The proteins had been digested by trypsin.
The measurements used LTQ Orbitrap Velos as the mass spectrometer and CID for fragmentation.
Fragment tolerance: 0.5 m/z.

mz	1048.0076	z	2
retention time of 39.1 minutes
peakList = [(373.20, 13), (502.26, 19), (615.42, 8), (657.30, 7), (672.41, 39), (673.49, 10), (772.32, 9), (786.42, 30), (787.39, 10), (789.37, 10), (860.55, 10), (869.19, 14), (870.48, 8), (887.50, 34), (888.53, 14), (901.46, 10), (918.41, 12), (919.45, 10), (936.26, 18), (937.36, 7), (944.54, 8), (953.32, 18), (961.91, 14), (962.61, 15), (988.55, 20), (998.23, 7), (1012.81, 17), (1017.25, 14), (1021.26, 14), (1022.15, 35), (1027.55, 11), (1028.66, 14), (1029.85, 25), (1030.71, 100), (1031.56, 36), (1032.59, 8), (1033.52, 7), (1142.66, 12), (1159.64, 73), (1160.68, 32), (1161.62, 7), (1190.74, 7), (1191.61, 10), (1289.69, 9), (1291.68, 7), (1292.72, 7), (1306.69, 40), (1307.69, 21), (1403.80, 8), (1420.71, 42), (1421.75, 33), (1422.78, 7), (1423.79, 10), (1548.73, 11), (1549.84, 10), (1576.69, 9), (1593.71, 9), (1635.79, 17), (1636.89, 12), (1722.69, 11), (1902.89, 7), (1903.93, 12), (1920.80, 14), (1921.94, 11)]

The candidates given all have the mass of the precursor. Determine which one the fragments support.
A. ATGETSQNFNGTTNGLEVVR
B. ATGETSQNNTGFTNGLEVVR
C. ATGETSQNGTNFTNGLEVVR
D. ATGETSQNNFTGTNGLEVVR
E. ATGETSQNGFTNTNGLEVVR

A fits best.

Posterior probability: 99%
Labelled peaks: 373.20 [y(3)], 502.26 [y(4)], 615.42 [y(5)], 672.41 [y(6)], 786.42 [y(7)], 887.50 [y(8)], 988.55 [y(9)], 1159.64 [y(11)], 1306.69 [y(12)], 1420.71 [y(13)], 1548.73 [y(14)], 1635.79 [y(15)], 869.19 [y(16)^2], 961.91 [y(18)^2], 1012.81 [y(19)^2], 789.37 [b(8)], 936.26 [b(9)], 1593.71 [b(16)], 1722.69 [b(17)], 1920.80 [b(19)], 870.48 [y(8)-NH3], 1027.55 [y(10)-H2O], 1142.66 [y(11)-NH3], 1289.69 [y(12)-NH3], 1403.80 [y(13)-NH3], 657.30 [b(7)-H2O], 772.32 [b(8)-NH3], 918.41 [b(9)-H2O], 1291.68 [b(13)-H2O], 1292.72 [b(13)-NH3], 1576.69 [b(16)-NH3], 1902.89 [b(19)-H2O], 1903.93 [b(19)-NH3], 673.49 [y(6) 13C], 787.39 [y(7) 13C], 888.53 [y(8) 13C], 937.36 [b(9) 13C], 1160.68 [y(11) 13C], 1307.69 [y(12) 13C], 1421.75 [y(13) 13C], 1549.84 [y(14) 13C], 1636.89 [y(15) 13C], 1921.94 [b(19) 13C]